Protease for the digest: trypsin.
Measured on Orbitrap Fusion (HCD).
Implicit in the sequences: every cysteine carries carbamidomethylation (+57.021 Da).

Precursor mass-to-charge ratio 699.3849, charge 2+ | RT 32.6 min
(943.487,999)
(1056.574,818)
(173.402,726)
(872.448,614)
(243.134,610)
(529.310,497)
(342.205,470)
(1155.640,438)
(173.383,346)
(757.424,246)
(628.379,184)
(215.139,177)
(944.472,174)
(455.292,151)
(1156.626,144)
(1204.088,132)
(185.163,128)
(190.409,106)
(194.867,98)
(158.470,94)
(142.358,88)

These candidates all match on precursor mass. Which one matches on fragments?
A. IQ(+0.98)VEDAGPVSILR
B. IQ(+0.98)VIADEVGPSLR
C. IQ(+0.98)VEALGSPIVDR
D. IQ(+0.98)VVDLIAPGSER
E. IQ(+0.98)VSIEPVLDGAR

B
Matched b and y ion counts: 4 for A, 10 for B, 4 for C, 4 for D and 4 for E.

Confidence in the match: 0.95
Peaks accounted for: 215.14: a2, 243.13: b2, 342.21: b3, 455.29: b4, 529.31: y5, 628.38: y6, 757.42: y7, 872.45: y8, 943.49: y9, 1056.57: y10, 1155.64: y11